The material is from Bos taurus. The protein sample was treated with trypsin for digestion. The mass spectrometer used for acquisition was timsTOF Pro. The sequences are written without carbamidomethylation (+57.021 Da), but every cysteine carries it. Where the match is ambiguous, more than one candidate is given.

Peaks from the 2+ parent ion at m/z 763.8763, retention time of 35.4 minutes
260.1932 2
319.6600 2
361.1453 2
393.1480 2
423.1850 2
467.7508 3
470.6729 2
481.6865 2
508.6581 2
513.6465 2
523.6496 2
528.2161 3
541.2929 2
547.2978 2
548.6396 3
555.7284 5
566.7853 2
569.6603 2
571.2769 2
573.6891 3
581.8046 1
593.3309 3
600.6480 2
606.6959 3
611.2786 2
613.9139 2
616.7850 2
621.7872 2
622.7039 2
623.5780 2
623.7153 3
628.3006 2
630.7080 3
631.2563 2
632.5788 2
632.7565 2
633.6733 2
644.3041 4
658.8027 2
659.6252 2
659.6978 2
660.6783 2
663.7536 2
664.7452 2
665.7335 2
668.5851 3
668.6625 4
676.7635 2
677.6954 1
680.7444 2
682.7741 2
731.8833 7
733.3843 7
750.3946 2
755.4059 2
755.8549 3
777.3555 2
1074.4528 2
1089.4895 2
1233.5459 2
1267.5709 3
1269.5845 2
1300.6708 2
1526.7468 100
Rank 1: YDNLRDEM(+15.99)TILK
Match confidence: 0.90
PTMs: oxidation on M8
Theoretical neutral mass: 1525.7446 Da
Explained intensity: 12%
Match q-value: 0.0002
Protein: Unconventional myosin-Vb (MYO5B, A0A3Q1MKF2)
Residues: 1078-1089
Organism: Bos taurus
Neutral mass: 1525.738 Da
Residues the ladder does not order: Y1-N3, L4-D6, E7-I10, L11-K12
Peak annotations:
  260.1932 y2
  750.3946 y6
  393.1480 b3
  777.3555 b6
  1267.5709 b10
  733.3843 y6-NH3
  644.3041 b5-H2O
  731.8833 precursor-CH4SO^2